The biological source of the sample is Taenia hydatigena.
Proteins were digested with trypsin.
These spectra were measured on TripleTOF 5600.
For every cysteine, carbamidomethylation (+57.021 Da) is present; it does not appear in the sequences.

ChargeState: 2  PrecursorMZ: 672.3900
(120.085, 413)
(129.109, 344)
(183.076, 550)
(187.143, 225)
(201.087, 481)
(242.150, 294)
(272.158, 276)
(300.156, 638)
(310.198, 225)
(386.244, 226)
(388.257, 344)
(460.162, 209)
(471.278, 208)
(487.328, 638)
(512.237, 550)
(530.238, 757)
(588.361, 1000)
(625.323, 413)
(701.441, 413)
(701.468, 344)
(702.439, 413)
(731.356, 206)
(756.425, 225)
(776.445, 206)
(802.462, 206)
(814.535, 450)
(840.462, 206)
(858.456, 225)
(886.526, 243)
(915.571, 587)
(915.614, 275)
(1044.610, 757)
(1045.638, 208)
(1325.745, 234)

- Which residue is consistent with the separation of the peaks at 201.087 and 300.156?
  Gap: 99.069 | Match: valine (V) | Residue mass: 99.068

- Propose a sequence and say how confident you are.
  - [+42.0106]-SAVETLLTVLQK - 0.99

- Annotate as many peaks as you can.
  388.257 = y3 | 487.328 = y4 | 588.361 = y5 | 701.468 = y6 | 814.535 = y7 | 915.571 = y8 | 1044.610 = y9 | 201.087 = b2 | 300.156 = b3 | 530.238 = b5 | 756.425 = b7 | 183.076 = b2-H2O | 512.237 = b5-H2O | 625.323 = b6-H2O | 272.158 = a3 | 242.150 = internal LQ

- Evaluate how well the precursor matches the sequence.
  The calculated m/z is 672.3927, so the error is -4.0 ppm.